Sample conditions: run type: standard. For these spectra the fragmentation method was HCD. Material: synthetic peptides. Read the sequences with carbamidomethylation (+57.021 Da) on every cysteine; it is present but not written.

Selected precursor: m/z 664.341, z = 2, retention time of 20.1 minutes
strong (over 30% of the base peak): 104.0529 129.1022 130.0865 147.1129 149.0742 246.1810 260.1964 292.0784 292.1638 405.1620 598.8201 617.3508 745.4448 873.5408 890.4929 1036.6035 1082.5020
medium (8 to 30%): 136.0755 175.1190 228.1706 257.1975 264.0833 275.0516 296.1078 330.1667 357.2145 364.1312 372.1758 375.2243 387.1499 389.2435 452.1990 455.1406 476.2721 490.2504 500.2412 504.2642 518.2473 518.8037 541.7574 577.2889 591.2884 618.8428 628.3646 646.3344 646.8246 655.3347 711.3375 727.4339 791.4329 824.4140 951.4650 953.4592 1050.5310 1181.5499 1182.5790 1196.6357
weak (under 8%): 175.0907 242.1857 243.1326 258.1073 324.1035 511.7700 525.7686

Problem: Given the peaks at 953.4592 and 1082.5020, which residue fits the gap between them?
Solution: gap=129.0428; residue=glutamate (E); residue mass=129.0426

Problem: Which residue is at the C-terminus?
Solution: The residue is lysine (K).

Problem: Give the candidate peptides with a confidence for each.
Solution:
1. MCYKKLEEVK	99%

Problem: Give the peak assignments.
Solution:
| m/z | ion |
|---|---|
| 147.1129 | y1 |
| 246.1810 | y2 |
| 375.2243 | y3 |
| 504.2642 | y4 |
| 617.3508 | y5 |
| 745.4448 | y6 |
| 873.5408 | y7 |
| 1036.6035 | y8 |
| 518.8037 | y8++ |
| 1196.6357 | y9 |
| 598.8201 | y9++ |
| 292.0784 | b2 |
| 455.1406 | b3 |
| 711.3375 | b5 |
| 824.4140 | b6 |
| 953.4592 | b7 |
| 1082.5020 | b8 |
| 541.7574 | b8++ |
| 591.2884 | b9++ |
| 129.1022 | y1-H2O |
| 130.0865 | y1-NH3 |
| 228.1706 | y2-H2O |
| 357.2145 | y3-H2O |
| 727.4339 | y6-H2O |
| 264.0833 | a2 |
| 655.3347 | precursor-H2O++ |
| 242.1857 | internal-KL |
| 243.1326 | internal-LE |
| 257.1975 | internal-KK |
| 292.1638 | internal-YK |
| 296.1078 | internal-CY-CO |
| 324.1035 | internal-CY |
| 372.1758 | internal-LEE |
| 452.1990 | internal-CYK |
| 104.0529 | M immonium |
| 136.0755 | Y immonium |

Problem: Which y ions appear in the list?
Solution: y1, y2, y3, y4, y5, y6, y7, y8 and y9.

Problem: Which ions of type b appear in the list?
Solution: b2, b3, b5, b6, b7, b8 and b9.